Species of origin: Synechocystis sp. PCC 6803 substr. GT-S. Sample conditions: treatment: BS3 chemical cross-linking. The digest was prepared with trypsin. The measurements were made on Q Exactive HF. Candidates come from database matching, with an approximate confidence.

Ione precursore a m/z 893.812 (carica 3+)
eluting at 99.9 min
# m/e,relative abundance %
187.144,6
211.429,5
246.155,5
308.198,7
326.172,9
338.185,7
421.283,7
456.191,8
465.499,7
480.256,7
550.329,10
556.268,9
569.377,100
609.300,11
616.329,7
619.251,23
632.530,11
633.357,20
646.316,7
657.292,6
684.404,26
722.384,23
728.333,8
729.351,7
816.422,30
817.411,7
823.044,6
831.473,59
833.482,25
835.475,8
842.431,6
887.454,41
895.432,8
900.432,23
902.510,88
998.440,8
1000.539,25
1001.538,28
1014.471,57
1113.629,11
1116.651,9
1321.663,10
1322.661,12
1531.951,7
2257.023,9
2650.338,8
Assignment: DPWGYPLANPPLLETLAFDPILAR
Est. probability: 90%
Next best: none
Chemical formula: C128H191N29O34
Theoretical neutral mass: 2678.4108 Da
Cleavages seen: 11 of 23
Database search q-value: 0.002
Protein: Glycogen operon protein GlgX (glgX, P73608)
Order taken from the database: D1-G4, P6-A8, P10-L12, L13-E14, T15-L16, P20-L22, A23-R24
Labelled peaks: 246.16 y2 | 569.38 y5 | 684.40 y6 | 831.47 y7 | 902.51 y8 | 1116.65 y10 | 833.48 y15^2 | 456.19 b4 | 619.25 b5 | 900.43 b8 | 1014.47 b9 | 1321.66 b12 | 308.20 internal-PPL | 326.17 internal-DPI | 421.28 internal-PPLL | 1322.66 b12 13C